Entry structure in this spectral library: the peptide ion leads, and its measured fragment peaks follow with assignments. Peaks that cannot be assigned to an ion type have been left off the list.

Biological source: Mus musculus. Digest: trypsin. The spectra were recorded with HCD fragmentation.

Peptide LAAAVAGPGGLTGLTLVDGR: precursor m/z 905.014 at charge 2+
[
	171.113 = 687 (int(AV))
	175.119 = 1875 (y1)
	185.129 = 1809 (b2)
	213.159 = 789 (int(LV))
	214.119 = 1179 (int(AAA))
	226.118 = 1024 (int(AGP))
	232.141 = 4262 (y2)
	242.150 = 1501 (int(AAV))
	256.165 = 3892 (b3)
	299.208 = 1419 (a4)
	313.187 = 3014 (int(AAAV))
	327.203 = 5013 (b4)
	347.166 = 1034 (y3)
	398.277 = 1239 (a5)
	426.272 = 1845 (b5)
	446.234 = 670 (y4)
	497.307 = 803 (b6)
	554.325 = 689 (b7)
	559.318 = 675 (y5)
	628.357 = 1145 (y13++)
	656.865 = 1231 (y14++)
	660.375 = 1021 (y6)
	830.477 = 1474 (y8)
	931.523 = 2832 (y9)
	1101.620 = 1290 (y11)
	1255.702 = 7584 (y13)
	1312.724 = 10000 (y14)
	1383.761 = 8333 (y15)
	1482.836 = 1448 (y16)
]
How sure: high